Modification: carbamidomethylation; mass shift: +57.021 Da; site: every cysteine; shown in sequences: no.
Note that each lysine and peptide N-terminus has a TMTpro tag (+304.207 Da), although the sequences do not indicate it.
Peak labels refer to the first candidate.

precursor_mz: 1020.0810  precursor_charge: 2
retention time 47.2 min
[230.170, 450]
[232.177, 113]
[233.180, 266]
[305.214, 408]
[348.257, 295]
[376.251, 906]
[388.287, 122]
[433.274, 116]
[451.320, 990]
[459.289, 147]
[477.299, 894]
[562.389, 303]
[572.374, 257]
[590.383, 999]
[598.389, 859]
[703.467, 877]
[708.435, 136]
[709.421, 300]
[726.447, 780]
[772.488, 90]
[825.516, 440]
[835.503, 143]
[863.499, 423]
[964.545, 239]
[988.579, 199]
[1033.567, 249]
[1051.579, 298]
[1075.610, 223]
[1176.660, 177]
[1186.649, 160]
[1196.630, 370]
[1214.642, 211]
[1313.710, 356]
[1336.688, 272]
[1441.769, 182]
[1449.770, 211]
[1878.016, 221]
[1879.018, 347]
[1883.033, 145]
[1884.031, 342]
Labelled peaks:
ion	m/z
y1	451.320
y2	598.389
y3	726.447
y4	825.516
y5	988.579
y6	1075.610
y7	1176.660
y8	1336.688
y9	1449.770
b1	376.251
b2	477.299
b3	590.383
b4	703.467
b5	863.499
b6	964.545
b7	1051.579
b8	1214.642
b9	1313.710
b10	1441.769
y3-H2O	708.435
y3-NH3	709.421
b2-H2O	459.289
b3-H2O	572.374
b7-H2O	1033.567
b8-H2O	1196.630
a1	348.257
a3	562.389
a5	835.503
a8	1186.649
tag ion	305.214
Candidate: ATILCTSYVQFK (0.99)
Modified residues: only the fixed ones
Molecular formula: C81[13C]14H153N17[15N]4O25S
Share of listed intensity explained: 85%
Organism: Homo sapiens
Measured neutral mass: 2038.147 Da
Order taken from the database: none

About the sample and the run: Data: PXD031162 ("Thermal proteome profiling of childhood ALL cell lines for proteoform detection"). Sample organism: Homo sapiens. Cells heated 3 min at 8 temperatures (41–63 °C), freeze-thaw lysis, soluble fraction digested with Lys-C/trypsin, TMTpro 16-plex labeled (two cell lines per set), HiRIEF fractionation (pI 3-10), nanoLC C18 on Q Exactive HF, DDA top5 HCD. Conditions of this sample: material: cells; health: childhood B cell precursor acute lymphoblastic leukemia; extract: soluble protein after heat treatment; fraction: 56. The enzyme used for digestion was trypsin. Instrument = Q Exactive HF; fragmentation = HCD.